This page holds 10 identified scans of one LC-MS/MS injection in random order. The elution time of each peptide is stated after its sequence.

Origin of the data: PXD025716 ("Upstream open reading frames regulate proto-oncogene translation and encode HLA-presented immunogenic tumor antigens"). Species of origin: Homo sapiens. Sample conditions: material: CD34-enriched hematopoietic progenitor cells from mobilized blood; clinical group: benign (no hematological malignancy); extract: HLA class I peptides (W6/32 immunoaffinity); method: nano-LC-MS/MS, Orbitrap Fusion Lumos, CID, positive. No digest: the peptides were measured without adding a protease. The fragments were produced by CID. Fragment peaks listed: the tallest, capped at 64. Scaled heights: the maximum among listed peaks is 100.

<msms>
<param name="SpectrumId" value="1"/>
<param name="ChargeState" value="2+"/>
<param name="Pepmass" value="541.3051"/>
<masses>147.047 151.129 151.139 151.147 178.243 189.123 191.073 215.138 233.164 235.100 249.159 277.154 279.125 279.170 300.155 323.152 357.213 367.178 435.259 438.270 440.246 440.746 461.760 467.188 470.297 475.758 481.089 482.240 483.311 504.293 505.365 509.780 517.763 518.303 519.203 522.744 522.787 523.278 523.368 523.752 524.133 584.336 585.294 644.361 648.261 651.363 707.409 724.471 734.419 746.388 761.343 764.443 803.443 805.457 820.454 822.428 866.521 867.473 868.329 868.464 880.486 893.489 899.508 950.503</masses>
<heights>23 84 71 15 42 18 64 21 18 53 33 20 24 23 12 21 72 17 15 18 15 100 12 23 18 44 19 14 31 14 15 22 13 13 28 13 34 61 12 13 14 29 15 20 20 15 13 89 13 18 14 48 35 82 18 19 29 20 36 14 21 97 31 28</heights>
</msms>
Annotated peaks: 189.123 y2 | 734.419 y6 | 805.457 y7 | 277.154 b2 | 504.293 b4 | 651.363 b5 | 764.443 b6 | 893.489 b7 | 950.503 b8 | 475.758 b8^2+ | 300.155 y3-H2O | 249.159 a2
Match: YLARFLEGL
Probability correct: 99%
RT: 70.4 min

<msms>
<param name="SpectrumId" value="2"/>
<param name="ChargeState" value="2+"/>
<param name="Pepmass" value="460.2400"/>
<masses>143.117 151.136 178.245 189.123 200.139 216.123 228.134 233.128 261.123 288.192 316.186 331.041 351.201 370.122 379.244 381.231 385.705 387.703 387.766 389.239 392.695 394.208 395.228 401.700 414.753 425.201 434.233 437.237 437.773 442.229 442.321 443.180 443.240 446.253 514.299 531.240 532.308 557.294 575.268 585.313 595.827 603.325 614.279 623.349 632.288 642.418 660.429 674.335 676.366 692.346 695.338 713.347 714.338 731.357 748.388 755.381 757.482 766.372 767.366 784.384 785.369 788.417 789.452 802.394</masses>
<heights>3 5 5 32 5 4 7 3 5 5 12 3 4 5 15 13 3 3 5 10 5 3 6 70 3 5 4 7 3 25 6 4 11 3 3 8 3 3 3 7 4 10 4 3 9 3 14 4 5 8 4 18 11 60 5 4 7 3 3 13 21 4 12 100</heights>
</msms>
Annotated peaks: 189.123 y2 | 288.192 y3 | 389.239 y4 | 692.346 y7 | 228.134 b2 | 531.240 b5 | 632.288 b6 | 731.357 b7 | 802.394 b8 | 674.335 y7-H2O | 614.279 b6-H2O | 713.347 b7-H2O | 784.384 b8-H2O | 785.369 b8-NH3 | 200.139 a2
Match: NLDSTTVAV
Probability correct: 99%
RT: 46.3 min

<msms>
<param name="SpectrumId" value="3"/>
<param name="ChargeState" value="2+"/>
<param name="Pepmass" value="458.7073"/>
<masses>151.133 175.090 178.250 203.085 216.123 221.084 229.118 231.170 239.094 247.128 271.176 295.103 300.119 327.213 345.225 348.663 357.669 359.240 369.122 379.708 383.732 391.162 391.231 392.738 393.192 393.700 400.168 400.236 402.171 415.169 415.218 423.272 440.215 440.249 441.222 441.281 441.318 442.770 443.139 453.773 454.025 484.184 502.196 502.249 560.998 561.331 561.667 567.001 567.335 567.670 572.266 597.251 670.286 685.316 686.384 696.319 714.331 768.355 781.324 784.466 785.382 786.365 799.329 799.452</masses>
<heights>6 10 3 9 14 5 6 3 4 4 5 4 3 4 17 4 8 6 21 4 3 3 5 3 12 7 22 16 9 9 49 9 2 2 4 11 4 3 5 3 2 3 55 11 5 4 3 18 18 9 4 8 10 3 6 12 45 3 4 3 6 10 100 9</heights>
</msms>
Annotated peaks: 247.128 y2 | 415.218 y4 | 502.249 y5 | 714.331 y7 | 203.085 b2 | 415.169 b4 | 502.196 b5 | 670.286 b7 | 799.329 b8 | 229.118 y2-H2O | 696.319 y7-H2O | 484.184 b5-H2O | 781.324 b8-H2O | 175.090 a2 | 300.119 int PDS | 597.251 int PDSPAE
Match: AMPDSPAEV
Probability correct: 99%
RT: 42.9 min

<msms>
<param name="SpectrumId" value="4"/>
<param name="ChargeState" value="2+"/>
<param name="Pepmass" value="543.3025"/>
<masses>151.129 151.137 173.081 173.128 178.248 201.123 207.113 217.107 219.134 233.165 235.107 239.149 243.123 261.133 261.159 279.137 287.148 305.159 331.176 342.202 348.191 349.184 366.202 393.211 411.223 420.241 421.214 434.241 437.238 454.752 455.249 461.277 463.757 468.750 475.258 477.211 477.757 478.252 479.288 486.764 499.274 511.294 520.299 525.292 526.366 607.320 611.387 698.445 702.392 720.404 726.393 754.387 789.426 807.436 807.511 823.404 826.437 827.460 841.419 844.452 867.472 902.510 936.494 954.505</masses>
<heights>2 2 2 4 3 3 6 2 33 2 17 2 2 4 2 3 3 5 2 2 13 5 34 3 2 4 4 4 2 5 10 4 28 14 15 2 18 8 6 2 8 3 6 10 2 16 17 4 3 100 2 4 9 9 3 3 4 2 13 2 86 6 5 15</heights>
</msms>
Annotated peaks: 219.134 y2 | 366.202 y3 | 479.288 y4 | 844.452 y7 | 486.764 y8^2+ | 607.320 b5 | 720.404 b6 | 867.472 b7 | 434.241 b7^2+ | 954.505 b8 | 477.757 b8^2+ | 201.123 y2-H2O | 348.191 y3-H2O | 461.277 y4-H2O | 826.437 y7-H2O | 478.252 y8-NH3^2+ | 477.211 b4-NH3 | 702.392 b6-H2O | 936.494 b8-H2O | 468.750 b8-H2O^2+ | 207.113 int FS-CO | 233.165 int IF-CO | 235.107 int FS | 261.159 int IF | 342.202 int DLI
Match: IQHDLIFSL
Probability correct: 99%
RT: 69.0 min

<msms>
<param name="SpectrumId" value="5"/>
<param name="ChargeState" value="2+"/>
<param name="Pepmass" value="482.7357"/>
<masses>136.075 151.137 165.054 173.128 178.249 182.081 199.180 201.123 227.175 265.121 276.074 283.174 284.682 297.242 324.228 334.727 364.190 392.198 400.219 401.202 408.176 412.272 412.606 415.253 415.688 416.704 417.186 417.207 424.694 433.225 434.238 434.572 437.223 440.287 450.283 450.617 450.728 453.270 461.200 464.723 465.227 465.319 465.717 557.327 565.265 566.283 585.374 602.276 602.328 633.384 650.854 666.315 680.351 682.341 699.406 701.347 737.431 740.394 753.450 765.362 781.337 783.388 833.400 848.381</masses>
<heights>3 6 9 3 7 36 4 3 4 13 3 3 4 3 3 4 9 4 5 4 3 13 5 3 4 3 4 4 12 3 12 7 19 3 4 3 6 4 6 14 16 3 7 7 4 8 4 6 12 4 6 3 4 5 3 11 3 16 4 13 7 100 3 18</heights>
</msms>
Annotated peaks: 182.081 y1 | 324.228 b3 | 453.270 b4 | 682.341 b6 | 783.388 b7 | 265.121 y2-H2O | 136.075 immonium Y
Match: LPIENDTY
Probability correct: 98%
Probable second peptide in the scan: ALDTSNVM[+15.9949]V (2+), giving 364.190 y3 | 401.202 b4 | 565.265 y5 | 602.276 b6 | 666.315 y6 | 701.347 b7 | 781.337 y7 | 848.381 b8
RT: 48.2 min

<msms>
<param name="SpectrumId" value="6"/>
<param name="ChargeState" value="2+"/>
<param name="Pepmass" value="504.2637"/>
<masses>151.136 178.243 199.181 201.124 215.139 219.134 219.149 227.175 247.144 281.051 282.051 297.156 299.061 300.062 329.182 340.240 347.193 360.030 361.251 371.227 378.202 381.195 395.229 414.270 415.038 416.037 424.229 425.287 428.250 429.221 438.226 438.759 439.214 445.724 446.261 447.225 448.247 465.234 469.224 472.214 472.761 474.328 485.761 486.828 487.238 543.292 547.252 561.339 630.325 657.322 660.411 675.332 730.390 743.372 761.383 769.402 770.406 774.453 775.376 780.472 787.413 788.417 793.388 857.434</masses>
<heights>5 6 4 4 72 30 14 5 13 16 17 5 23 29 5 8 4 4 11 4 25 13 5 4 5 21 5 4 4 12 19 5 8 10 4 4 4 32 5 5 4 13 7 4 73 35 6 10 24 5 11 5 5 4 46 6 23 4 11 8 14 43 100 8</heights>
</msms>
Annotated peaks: 215.139 y2 | 378.202 y3 | 465.234 y4 | 761.383 y7 | 247.144 b2 | 543.292 b5 | 630.325 b6 | 793.388 b7 | 447.225 y4-H2O | 743.372 y7-H2O | 775.376 b7-H2O | 219.149 a2 | 297.156 int PAQ | 547.252 int PAQSY
Match: FVPAQSYPV
Probability correct: 99%
RT: 54.6 min

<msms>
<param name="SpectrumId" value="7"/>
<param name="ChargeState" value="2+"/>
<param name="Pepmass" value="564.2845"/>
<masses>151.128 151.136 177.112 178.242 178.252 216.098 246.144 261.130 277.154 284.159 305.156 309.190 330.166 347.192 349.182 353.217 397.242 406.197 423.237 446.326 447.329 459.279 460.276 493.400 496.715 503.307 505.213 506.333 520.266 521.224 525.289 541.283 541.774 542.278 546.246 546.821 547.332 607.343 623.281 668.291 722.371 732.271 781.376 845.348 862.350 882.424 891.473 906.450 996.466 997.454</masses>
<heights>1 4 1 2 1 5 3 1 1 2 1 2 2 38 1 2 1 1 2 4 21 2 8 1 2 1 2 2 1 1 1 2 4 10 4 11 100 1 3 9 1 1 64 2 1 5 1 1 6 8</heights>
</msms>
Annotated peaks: 246.144 y2 | 347.192 y3 | 460.276 y4 | 607.343 y5 | 722.371 y6 | 277.154 b2 | 406.197 b3 | 521.224 b4 | 668.291 b5 | 781.376 b6 | 882.424 b7 | 996.466 b8 | 330.166 y3-NH3
Match: YLEDFITNI
Probability correct: 99%
RT: 85.9 min

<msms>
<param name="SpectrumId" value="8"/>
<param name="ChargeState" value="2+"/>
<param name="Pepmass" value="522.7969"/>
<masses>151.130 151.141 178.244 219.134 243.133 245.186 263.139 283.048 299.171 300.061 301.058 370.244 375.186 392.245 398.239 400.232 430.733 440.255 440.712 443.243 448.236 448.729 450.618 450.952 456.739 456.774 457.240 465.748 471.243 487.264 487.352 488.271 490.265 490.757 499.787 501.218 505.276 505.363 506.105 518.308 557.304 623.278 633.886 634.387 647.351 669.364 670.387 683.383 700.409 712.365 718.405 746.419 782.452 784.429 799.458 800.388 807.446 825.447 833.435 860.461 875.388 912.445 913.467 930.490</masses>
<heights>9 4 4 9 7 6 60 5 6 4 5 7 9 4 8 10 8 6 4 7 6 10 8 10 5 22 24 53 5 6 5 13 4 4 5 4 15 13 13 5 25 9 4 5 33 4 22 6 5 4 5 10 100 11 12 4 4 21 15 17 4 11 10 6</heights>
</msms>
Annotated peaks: 263.139 y2 | 518.308 y4 | 647.351 y5 | 746.419 y6 | 860.461 y7 | 430.733 y7^2+ | 299.171 b3 | 398.239 b4 | 683.383 b6 | 782.452 b7 | 440.255 b8^2+ | 370.244 a4
Match: IANVERVPF
Probability correct: 99%
RT: 50.1 min

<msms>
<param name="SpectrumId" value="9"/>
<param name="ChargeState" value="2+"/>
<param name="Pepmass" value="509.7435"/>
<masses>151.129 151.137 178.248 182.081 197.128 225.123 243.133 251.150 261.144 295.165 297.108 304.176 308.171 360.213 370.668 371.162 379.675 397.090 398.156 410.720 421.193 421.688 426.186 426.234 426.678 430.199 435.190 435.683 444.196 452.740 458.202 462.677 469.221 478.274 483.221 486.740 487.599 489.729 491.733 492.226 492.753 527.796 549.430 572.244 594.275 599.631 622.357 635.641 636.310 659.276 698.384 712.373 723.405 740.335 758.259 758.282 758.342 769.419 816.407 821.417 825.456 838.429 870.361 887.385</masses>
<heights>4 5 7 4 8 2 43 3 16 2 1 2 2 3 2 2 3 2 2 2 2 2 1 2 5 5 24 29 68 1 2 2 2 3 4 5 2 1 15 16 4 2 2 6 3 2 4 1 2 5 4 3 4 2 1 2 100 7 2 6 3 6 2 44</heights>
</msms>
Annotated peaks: 261.144 y2 | 360.213 y3 | 458.202 b4 | 572.244 b5 | 659.276 b6 | 758.342 b7 | 379.675 b7^2+ | 887.385 b8 | 444.196 b8^2+ | 243.133 y2-H2O | 740.335 b7-H2O | 370.668 b7-H2O^2+ | 371.162 b7-NH3^2+ | 870.361 b8-NH3 | 435.190 b8-H2O^2+ | 435.683 b8-NH3^2+
Match: GRDENSVEL
Probability correct: 99%
RT: 26.7 min

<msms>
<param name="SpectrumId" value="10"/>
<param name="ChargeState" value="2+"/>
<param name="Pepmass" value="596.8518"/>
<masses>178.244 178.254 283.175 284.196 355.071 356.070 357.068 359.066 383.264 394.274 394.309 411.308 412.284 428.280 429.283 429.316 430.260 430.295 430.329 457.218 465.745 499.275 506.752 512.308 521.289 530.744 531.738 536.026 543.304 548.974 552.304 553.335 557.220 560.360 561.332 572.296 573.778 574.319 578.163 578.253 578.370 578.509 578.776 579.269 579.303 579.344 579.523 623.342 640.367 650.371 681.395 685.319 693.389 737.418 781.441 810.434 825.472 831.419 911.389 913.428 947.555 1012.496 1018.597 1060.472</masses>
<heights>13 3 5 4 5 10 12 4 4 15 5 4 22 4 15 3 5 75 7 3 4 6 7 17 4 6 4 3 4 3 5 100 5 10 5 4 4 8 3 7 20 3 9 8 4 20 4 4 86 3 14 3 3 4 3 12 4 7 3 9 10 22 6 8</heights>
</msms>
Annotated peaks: 553.335 y6 | 681.395 y7 | 810.434 y8 | 284.196 b3 | 383.264 b4 | 512.308 b5 | 640.367 b6 | 737.418 b7 | 947.555 b9 | 1018.597 b10 | 623.342 b6-NH3
Match: GLLVEQPPLAGV
Probability correct: 99%
RT: 78.1 min